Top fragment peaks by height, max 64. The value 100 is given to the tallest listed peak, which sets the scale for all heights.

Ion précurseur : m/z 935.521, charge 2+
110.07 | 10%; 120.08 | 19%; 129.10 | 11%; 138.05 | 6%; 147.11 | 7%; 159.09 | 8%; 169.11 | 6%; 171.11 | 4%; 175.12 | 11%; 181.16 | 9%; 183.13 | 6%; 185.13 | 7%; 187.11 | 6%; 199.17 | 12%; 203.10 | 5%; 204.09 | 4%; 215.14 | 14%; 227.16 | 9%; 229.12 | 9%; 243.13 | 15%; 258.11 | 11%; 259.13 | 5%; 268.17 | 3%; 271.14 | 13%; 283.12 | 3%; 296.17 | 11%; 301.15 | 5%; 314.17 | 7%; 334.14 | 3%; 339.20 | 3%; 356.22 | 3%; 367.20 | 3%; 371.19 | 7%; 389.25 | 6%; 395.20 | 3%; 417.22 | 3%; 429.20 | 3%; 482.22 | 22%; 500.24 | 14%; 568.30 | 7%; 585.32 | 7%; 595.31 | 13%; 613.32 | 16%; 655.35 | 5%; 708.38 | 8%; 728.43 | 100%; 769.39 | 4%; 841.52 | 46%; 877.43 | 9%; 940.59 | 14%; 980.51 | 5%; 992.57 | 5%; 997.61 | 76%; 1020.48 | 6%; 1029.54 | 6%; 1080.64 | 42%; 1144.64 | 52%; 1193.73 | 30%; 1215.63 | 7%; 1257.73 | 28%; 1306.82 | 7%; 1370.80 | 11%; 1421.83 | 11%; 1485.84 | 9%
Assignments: 175.12 (y1 +R), 389.25 (y3 +TI), 728.43 (y6 +PLE), 841.52 (y7 +I), 940.59 (y8 +V), 997.61 (y9 +G), 1144.64 (y10 +M(ox)), 1257.73 (y11 +L), 1370.80 (y12 +L), 1485.84 (y13 +D), 243.13 (b2 +EL), 314.17 (b3 +A), 500.24 (b5 +AD), 613.32 (b6 +L), 1029.54 (b10), 1080.64 (y10-64), 1193.73 (y11-64), 367.20 (b4-18), 482.22 (b5-18), 595.31 (b6-18), 215.14 (a2), 585.32 (a6), 229.12 (internal DL), 258.11 (internal AAD), 371.19 (internal LAAD), 417.22 (internal LM(ox)GV)
Peptide: ELAADLLM(ox)GVIPLETIR [0.99]
PTMs: oxidation on M8 | Explained intensity: 69% | Bond coverage: 12 of 16 | Observed mass: 1869.027 Da | Stretches of unproven order: E1-L2, P12-E14, T15-I16

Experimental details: Proteins were cut into peptides with trypsin.